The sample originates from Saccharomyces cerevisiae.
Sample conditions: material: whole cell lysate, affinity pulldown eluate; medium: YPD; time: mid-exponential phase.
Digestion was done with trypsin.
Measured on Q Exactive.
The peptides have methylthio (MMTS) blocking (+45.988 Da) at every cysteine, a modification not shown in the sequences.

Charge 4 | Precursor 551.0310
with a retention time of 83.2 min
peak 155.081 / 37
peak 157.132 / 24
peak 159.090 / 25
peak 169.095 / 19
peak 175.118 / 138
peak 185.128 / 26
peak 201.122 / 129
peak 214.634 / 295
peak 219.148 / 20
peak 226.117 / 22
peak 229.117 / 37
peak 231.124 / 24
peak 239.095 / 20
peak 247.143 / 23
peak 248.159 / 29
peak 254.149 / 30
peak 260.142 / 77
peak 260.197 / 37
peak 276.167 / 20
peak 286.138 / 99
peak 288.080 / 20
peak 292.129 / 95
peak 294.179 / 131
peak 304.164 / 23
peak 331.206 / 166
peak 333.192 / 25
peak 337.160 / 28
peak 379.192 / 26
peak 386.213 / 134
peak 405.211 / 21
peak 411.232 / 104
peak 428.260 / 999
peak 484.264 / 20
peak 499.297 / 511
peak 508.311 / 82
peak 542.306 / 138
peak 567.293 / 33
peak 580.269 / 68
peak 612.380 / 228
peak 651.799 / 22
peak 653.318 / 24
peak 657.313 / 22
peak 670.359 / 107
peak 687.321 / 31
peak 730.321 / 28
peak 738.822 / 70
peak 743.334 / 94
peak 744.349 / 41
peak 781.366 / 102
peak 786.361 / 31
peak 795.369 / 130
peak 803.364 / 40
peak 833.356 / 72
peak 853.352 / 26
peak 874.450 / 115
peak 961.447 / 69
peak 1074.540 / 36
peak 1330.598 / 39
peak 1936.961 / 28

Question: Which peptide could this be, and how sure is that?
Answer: MKHGTYDKLDDDGLIAPGVR
P(correct): 99%
Lower-ranked matches: none close

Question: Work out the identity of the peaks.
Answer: 155.08 PG internal, 157.13 IA-28 internal, 169.10 AP internal, 175.12 y1, 185.13 IA internal, 201.12 LD-28 internal, 214.63 y4^2, 226.12 APG internal, 229.12 LD internal, 254.15 PGV internal, 260.14 b2, 286.14 DGL internal, 288.08 DDG internal, 331.21 y3, 379.19 b3-18, 411.23 y4-17, 428.26 y4, 499.30 y5, 612.38 y6, 738.82 b13^2, 786.36 b14-18^2, 795.37 b14^2, 833.36 b7, 874.45 y16^2, 961.45 b8, 1074.54 b9

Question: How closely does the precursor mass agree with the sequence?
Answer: That is an error of +0.1 ppm, since the calculated m/z is 551.0309.